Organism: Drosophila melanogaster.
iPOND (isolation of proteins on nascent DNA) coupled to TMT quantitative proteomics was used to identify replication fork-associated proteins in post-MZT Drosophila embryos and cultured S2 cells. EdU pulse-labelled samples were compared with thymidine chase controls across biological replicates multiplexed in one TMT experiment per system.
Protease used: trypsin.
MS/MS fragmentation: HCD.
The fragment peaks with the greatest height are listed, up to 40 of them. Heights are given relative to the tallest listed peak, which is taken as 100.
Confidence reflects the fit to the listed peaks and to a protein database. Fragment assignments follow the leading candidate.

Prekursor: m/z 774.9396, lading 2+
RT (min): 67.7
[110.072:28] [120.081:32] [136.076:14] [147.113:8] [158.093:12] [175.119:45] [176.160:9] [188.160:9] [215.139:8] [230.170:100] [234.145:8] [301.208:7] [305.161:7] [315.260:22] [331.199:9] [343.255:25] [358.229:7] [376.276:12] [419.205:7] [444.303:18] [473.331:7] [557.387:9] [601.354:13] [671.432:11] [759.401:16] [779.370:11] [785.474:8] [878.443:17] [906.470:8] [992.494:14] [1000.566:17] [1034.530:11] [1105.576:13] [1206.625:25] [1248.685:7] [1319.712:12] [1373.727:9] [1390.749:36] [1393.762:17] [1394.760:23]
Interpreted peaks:
175.119 → y(1) +R
878.443 → y(8)
992.494 → y(9) +N
1105.576 → y(10) +L
1206.625 → y(11) +T
343.255 → b(1) +[TMT6plex]-L
444.303 → b(2) +T
557.387 → b(3) +L
671.432 → b(4) +N
785.474 → b(6) +GG
1000.566 → b(8) +TN
158.093 → y(1)-NH3
305.161 → y(2)-NH3
419.205 → y(3)-NH3
315.260 → a(1)
215.139 → internal TL
120.081 → imm(F)
230.170 → whole tag
Best hit: [TMT6plex]-LTLNGGTNLNFR
P(correct): 0.99
Mods: a TMT 6/10/11-plex tag on the N-terminus
Formula: C65[13C]4H114N19[15N]O20
Monoisotopic mass: 1547.8623 Da
Mass error: +1.5 ppm
Intensity explained: 58%
Backbone bonds with an ion: 7 of 11
Source protein: LD27406p (Dmel\CG8531, Q7K0W1)
Organism: Drosophila melanogaster
Neutral mass: 1547.865 Da
Stretches of unproven order: T7-N8, L9-F11